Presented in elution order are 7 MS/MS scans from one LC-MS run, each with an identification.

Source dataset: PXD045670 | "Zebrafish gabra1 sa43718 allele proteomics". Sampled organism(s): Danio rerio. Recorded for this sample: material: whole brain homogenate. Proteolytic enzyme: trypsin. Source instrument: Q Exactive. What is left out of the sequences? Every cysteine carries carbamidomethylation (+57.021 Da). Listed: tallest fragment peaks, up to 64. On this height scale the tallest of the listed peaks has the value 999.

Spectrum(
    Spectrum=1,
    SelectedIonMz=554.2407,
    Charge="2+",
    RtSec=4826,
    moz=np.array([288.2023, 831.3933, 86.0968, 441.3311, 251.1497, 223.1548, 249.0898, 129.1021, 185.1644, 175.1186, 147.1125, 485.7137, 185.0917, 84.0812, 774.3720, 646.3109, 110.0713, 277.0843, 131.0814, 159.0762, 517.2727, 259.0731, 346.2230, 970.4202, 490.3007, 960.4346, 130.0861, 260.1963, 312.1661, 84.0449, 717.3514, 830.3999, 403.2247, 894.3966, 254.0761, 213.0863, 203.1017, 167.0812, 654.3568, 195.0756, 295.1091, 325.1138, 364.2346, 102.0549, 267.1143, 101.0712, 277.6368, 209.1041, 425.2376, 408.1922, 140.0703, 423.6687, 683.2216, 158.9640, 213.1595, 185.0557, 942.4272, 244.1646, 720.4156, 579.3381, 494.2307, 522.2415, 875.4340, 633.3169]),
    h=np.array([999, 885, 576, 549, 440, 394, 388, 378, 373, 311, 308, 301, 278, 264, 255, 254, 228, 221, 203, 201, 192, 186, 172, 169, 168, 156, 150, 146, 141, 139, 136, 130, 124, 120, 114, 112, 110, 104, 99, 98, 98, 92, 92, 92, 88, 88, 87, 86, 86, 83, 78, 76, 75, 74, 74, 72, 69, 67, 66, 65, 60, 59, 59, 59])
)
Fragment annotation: 175.12 -> y1+ +R, 288.20 -> y2+ +L, 403.22 -> y3+ +D, 517.27 -> y4+ +N, 646.31 -> y5+ +E, 717.35 -> y6+ +A, 774.37 -> y7+ +G, 831.39 -> y8+ +G, 960.43 -> y9+ +E, 277.08 -> b2+ +M[Oxidation]E, 942.43 -> y9-H2O+, 213.09 -> b2-CH4SO+, 259.07 -> b2-H2O+, 249.09 -> a2+, 522.24 -> p-CH4SO++, 84.04 -> imm E-H2O, 86.10 -> imm L/I, 102.05 -> imm E
Assignment: M[Oxidation]EGGAENDLR, 99%

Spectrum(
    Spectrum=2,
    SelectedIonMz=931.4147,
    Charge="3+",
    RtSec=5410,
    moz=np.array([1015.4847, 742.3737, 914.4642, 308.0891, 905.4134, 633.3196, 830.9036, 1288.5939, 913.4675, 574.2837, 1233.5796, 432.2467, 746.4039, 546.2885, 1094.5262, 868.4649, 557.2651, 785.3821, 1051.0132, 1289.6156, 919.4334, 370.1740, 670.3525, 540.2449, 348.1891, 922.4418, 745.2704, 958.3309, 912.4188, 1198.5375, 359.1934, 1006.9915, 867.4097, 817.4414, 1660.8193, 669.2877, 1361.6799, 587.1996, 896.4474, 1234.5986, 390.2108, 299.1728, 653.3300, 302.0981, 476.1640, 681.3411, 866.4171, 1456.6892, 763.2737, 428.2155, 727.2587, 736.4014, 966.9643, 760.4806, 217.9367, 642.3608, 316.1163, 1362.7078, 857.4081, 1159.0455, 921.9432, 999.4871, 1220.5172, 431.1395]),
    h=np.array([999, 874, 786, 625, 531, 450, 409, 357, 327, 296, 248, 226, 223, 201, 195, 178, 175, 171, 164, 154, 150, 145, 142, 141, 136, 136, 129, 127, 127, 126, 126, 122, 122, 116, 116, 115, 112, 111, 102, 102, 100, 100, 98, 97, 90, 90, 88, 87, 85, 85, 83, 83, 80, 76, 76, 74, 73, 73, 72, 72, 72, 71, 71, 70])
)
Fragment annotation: 348.19 -> y4+, 574.28 -> y6+ +PE, 742.37 -> y8+ +PA, 857.41 -> y9+ +D, 999.49 -> y11+ +AA, 1233.58 -> y13+ +PH, 1361.68 -> y14+ +K, 681.34 -> y14++, 1660.82 -> y17+ +PSD, 830.90 -> y17++, 966.96 -> y20++ +SGQ, 1015.48 -> y21++ +P, 1051.01 -> y22++ +A, 1094.53 -> y23++ +S, 1159.05 -> y24++ +E, 476.16 -> b5+, 763.27 -> b8+ +ESA, 557.27 -> y6-NH3+, 587.20 -> b6-H2O+, 745.27 -> b8-H2O+, 302.10 -> internal DGE, 316.12 -> internal GEE, 370.17 -> internal PSGQ, 428.22 -> internal PSDK, 431.14 -> internal DGEE
Assignment: SSDGEESAPSGQPSDKPHAADPAPESGGK, 90%

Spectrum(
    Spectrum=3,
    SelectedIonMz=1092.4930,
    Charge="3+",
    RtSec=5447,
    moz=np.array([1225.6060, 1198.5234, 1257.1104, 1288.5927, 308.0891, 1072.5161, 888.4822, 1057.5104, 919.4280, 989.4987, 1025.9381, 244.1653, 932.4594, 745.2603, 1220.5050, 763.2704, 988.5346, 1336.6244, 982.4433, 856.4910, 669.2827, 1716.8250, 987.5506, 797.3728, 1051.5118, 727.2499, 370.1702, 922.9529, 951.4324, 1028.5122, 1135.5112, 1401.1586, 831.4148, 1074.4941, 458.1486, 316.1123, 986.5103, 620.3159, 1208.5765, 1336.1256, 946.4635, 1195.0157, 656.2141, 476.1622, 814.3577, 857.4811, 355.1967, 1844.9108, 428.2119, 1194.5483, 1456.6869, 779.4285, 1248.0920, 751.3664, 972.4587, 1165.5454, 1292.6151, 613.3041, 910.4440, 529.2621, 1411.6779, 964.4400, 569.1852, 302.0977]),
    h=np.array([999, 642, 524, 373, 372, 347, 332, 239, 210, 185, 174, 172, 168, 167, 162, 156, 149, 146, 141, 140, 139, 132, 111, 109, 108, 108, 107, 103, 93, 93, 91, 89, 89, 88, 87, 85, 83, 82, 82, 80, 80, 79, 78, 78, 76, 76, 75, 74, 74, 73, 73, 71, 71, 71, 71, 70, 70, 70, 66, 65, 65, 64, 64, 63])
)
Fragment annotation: 244.17 -> y2+ +PK, 831.41 -> y8+, 1057.51 -> y10+ +PE, 529.26 -> y10++, 1225.61 -> y12+ +PA, 613.30 -> y12++, 1411.68 -> y14+ +AD, 1716.83 -> y17+ +PHA, 1844.91 -> y18+ +K, 922.95 -> y18++, 1072.52 -> y21++ +PSD, 1208.58 -> y24++ +SGQ, 1257.11 -> y25++ +P, 1292.62 -> y26++ +A, 1336.13 -> y27++ +S, 476.16 -> b5+, 763.27 -> b8+ +ESA, 1025.94 -> b21++, 355.20 -> y3-H2O+, 1248.09 -> y25-H2O++, 1456.69 -> y29-NH3++, 458.15 -> b5-H2O+, 745.26 -> b8-H2O+, 302.10 -> internal DGE, 316.11 -> internal GEE, 370.17 -> internal PSGQ, 428.21 -> internal PSDK, 1336.62 -> y27++ isotope
Assignment: SSDGEESAPSGQPSDKPHAADPAPESGGKEEPK, 90%

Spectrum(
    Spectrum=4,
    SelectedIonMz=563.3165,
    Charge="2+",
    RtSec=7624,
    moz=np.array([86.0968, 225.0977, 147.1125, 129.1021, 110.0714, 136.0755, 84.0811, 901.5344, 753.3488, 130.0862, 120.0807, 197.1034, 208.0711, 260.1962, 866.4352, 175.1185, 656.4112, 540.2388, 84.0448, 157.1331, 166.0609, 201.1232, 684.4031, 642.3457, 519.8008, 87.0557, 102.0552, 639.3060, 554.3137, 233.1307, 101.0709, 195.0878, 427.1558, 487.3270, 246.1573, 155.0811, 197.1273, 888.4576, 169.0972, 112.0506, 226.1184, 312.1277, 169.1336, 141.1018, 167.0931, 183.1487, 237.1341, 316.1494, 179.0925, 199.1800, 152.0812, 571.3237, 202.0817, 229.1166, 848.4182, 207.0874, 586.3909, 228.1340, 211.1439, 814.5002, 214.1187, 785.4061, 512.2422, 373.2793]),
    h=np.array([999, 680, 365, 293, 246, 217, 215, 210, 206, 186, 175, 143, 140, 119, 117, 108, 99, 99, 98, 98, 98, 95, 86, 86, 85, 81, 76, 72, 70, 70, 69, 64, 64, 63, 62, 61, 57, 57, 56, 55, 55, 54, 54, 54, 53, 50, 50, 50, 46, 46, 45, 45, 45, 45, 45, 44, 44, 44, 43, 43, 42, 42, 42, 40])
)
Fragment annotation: 147.11 -> y1+ +K, 260.20 -> y2+ +I, 373.28 -> y3+ +L, 487.33 -> y4+ +N, 586.39 -> y5+ +V, 814.50 -> y7+ +DI, 901.53 -> y8+ +S, 519.80 -> y9++ +H, 225.10 -> b2+ +SH, 312.13 -> b3+ +S, 427.16 -> b4+ +D, 540.24 -> b5+ +I, 639.31 -> b6+ +V, 753.35 -> b7+ +N, 866.44 -> b8+ +L, 129.10 -> y1-H2O+, 130.09 -> y1-NH3+, 207.09 -> b2-H2O+, 848.42 -> b8-H2O+, 197.10 -> a2+, 512.24 -> a5+, 554.31 -> p-H2O++, 201.12 -> internal DI-CO, 214.12 -> internal VN, 228.13 -> internal NL, 229.12 -> internal DI, 316.15 -> internal SDI, 84.08 -> imm K-NH3, 86.10 -> imm L/I, 87.06 -> imm N, 110.07 -> imm H
Assignment: SHSDIVNLIK, 99%

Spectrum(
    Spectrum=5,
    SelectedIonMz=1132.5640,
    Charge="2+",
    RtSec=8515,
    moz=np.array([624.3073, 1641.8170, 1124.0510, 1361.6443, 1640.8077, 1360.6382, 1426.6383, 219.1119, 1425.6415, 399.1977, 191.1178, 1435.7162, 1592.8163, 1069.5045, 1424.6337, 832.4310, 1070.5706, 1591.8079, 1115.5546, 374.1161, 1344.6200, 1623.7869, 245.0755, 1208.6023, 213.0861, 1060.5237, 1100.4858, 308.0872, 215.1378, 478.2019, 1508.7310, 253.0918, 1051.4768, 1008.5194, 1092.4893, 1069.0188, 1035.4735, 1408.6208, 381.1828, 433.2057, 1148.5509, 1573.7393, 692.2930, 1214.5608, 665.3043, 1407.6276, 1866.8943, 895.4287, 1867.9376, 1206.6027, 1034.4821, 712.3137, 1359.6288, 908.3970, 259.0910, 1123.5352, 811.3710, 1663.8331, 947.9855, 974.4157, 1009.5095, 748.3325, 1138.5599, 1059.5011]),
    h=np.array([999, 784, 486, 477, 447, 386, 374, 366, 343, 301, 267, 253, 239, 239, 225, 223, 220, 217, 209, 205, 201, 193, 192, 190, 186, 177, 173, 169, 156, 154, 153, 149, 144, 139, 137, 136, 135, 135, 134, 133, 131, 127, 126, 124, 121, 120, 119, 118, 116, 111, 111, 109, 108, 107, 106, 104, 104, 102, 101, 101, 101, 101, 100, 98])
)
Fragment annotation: 399.20 -> y3+ +HDK, 624.31 -> y5+ +PQ, 895.43 -> y7+ +RD, 1008.52 -> y8+ +L, 1208.60 -> y10+ +AE, 1435.72 -> y12+ +NL, 1591.81 -> y14+ +GV, 1640.81 -> b15+, 1059.50 -> b19++, 381.18 -> y3-H2O+, 712.31 -> b7-H2O+, 811.37 -> b8-H2O+, 1508.73 -> b14-NH3+, 1623.79 -> b15-NH3+, 215.14 -> a2+, 1123.54 -> p-H2O++, 1124.05 -> p-NH3++, 478.20 -> internal DPQH, 1592.82 -> y14+ isotope, 1641.82 -> b15+ isotope
Assignment: EIETEAGVNLAELRDPQHDK, 90%

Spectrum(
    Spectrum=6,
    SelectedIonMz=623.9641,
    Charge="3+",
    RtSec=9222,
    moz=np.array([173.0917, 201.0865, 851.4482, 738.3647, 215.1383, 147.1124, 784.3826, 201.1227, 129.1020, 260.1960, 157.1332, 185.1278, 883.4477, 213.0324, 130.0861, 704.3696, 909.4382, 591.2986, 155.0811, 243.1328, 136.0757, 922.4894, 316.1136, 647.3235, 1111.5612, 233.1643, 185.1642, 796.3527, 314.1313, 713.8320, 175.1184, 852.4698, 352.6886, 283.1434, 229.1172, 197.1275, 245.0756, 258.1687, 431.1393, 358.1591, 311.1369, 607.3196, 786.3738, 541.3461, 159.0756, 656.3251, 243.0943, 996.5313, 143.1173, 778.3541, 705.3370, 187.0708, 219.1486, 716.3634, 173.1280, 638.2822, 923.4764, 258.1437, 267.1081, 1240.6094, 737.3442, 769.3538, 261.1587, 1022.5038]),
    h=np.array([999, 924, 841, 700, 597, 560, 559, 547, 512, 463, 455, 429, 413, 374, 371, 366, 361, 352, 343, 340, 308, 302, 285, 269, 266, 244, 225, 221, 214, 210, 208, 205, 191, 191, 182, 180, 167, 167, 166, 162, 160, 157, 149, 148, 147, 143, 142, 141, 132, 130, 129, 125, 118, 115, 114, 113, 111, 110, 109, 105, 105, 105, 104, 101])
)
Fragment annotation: 147.11 -> y1+ +K, 260.20 -> y2+ +L, 647.32 -> y5+ +EEE, 784.38 -> y6+ +H, 883.45 -> y7+ +V, 996.53 -> y8+ +I, 1111.56 -> y9+ +D, 1240.61 -> y10+ +E, 656.33 -> y11++ +A, 713.83 -> y12++ +D, 778.35 -> y13++ +E, 201.09 -> b2+ +AE, 129.10 -> y1-H2O+, 130.09 -> y1-NH3+, 769.35 -> y13-H2O++, 173.09 -> a2+, 316.11 -> internal EDA, 358.16 -> internal LED, 431.14 -> internal DAED
Assignment: AELEDAEDIVHEEELK as its M+1 isotope, 90%

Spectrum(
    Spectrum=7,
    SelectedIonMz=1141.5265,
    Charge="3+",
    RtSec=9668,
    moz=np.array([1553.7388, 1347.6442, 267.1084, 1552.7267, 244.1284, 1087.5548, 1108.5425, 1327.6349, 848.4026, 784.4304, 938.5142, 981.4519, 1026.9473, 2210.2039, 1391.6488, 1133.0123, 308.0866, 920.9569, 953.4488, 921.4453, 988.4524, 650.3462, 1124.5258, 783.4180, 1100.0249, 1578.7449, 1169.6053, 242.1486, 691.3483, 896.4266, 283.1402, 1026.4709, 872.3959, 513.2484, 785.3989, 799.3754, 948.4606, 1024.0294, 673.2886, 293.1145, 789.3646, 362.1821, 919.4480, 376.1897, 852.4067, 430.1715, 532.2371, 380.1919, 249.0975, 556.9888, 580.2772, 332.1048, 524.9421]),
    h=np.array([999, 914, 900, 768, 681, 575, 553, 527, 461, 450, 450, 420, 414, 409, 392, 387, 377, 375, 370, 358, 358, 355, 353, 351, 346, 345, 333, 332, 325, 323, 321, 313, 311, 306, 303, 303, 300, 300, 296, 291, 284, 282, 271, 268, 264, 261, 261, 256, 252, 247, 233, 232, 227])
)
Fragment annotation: 650.35 -> y5+, 1347.64 -> y11+, 920.96 -> y15++, 1578.74 -> y27++, 267.11 -> b2+ +HE, 380.19 -> b3+ +L, 580.28 -> b5+ +AE, 1026.47 -> b9+, 249.10 -> b2-H2O+, 362.18 -> b3-H2O+
Assignment: HELAEAM[Oxidation]EVEQEGLVEHQPLEQDDLNFEK, 90%